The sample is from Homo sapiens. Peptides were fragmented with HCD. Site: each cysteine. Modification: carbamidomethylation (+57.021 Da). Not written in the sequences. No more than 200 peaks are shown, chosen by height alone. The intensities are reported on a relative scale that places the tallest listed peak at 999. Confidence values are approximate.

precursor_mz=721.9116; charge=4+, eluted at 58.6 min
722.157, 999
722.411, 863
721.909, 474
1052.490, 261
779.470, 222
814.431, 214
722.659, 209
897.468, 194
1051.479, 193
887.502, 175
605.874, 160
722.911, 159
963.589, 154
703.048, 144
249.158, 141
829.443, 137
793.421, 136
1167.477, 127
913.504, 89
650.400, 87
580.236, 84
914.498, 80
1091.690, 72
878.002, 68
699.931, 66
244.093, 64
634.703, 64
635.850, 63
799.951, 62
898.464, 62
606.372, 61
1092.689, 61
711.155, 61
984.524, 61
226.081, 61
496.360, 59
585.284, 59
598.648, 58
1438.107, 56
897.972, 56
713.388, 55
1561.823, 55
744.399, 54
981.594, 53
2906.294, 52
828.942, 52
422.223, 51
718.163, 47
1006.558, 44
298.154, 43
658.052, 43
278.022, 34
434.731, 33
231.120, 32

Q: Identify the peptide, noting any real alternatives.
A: RLLLPGELAKHAVSEGTKAVTKYTSSK
Confidence: almost certain

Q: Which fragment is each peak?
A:
- 422.223: y4
- 496.360: b4
- 585.284: y5
- 598.648: y17³⁺
- 605.874: b11-H2O²⁺
- 606.372: b11-H2O²⁺+i
- 635.850: y12²⁺
- 650.400: b12²⁺
- 658.052: b19³⁺
- 699.931: b13²⁺
- 713.388: y6
- 721.909: prec⁴⁺
- 722.157: prec⁴⁺+i
- 722.411: prec⁴⁺+2i
- 722.659: prec⁴⁺+3i
- 779.470: b7
- 793.421: y15²⁺
- 814.431: y7
- 828.942: y16²⁺
- 878.002: b17-H2O²⁺
- 897.468: y17²⁺
- 897.972: y17²⁺+i
- 913.504: y8
- 963.589: b9
- 984.524: y9
- 1091.690: b10
- 1092.689: b10+i

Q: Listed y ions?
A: y4, y5, y6, y7, y8, y9, y12, y15, y16 and y17.